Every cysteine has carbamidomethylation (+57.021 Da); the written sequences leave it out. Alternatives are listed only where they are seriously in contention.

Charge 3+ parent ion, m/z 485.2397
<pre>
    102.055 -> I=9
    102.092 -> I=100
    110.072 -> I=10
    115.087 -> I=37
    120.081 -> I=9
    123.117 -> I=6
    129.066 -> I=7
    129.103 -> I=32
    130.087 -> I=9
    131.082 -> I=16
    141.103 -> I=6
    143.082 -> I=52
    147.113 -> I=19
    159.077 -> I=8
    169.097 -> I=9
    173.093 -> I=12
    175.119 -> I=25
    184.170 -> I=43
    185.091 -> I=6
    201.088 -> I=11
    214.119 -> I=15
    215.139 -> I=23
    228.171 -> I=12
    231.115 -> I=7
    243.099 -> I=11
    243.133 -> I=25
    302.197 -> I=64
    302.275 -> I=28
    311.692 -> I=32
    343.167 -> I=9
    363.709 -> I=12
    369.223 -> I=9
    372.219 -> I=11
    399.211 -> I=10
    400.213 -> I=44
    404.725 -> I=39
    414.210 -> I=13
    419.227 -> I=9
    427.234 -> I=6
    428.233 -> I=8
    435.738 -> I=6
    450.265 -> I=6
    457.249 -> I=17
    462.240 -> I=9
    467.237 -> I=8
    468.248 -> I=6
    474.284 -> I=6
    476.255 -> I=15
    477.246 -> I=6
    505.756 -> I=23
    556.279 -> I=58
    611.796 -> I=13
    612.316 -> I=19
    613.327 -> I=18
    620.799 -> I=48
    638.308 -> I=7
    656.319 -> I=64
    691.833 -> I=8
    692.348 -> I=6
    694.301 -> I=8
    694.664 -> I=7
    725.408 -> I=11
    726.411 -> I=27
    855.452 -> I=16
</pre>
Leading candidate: AAAETSDGEPRPPR
Estimated probability: 99%
Precursor mass error: +1.1 ppm; Share of listed intensity explained: 37%; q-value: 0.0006; Protein match: SH3 domain-containing protein (Esi_0131_0026, D8LEH1); Location: 246-259; Order not fixed by the main ion series: G8-E9, P10-R11
Labelled peaks: {"y1": 175.119, "y3": 369.223, "y5^2": 311.692, "y7^2": 404.725, "y8^2": 462.240, "y9^2": 505.756, "y10^2": 556.279, "y11^2": 620.799, "y12^2": 656.319, "y13^2": 691.833, "b2": 143.082, "b3": 214.119, "b4": 343.167, "y11-H2O^2": 611.796, "a2": 115.087, "imm. E": 102.055}

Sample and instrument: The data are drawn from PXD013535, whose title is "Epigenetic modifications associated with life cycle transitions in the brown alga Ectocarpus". In terms of species, the sample is from Ectocarpus siliculosus. Conditions of this sample: strain: Ec32; material: histones from isolated nuclei; extract: acid-extracted histones, SDS-PAGE gel band, protease digest. Digestion enzyme: trypsin. Spectra were recorded on Q Exactive HF-X using HCD fragmentation.